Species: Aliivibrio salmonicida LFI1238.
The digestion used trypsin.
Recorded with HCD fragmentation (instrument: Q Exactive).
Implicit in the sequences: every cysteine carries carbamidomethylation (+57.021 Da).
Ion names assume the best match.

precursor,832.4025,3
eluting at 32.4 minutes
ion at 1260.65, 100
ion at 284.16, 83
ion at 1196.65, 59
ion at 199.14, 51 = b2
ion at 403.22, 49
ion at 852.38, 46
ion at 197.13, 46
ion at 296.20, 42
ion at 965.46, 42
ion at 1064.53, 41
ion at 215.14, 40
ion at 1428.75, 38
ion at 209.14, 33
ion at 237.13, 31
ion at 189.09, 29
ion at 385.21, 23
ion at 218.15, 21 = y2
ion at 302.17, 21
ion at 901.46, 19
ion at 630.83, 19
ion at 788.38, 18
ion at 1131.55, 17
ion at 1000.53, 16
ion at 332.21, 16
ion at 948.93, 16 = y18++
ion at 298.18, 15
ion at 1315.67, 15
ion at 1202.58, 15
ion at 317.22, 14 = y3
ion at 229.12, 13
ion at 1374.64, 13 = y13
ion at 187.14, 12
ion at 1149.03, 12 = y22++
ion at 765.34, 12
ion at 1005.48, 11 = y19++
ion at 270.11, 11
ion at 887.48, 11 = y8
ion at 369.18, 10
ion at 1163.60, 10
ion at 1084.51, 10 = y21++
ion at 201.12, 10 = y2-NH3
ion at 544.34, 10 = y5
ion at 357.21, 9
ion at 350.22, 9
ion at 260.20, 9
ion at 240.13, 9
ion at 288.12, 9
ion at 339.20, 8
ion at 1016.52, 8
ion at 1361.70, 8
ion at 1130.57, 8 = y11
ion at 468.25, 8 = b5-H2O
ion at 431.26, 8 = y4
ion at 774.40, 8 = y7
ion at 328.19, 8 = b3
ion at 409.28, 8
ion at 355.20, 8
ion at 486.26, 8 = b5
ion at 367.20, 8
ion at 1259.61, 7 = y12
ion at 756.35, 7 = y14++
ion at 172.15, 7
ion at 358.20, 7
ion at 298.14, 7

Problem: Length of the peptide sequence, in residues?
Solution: Peptide length = 24 residues.

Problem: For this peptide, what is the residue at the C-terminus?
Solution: K, lysine.

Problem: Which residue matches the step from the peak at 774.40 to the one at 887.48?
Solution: Observed 113.08, residue mass 113.08, matched to leucine or isoleucine (L/I).

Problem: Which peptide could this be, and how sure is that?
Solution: VVESAIANAEHN[Deamidated]EGADIDDLNVAK (confidence 0.95)

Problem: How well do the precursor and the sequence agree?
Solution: Theory gives m/z 832.4014; the error is then +1.3 ppm.

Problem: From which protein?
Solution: Large ribosomal subunit protein uL22 (rplV, B6EPT0), residues 50 to 73.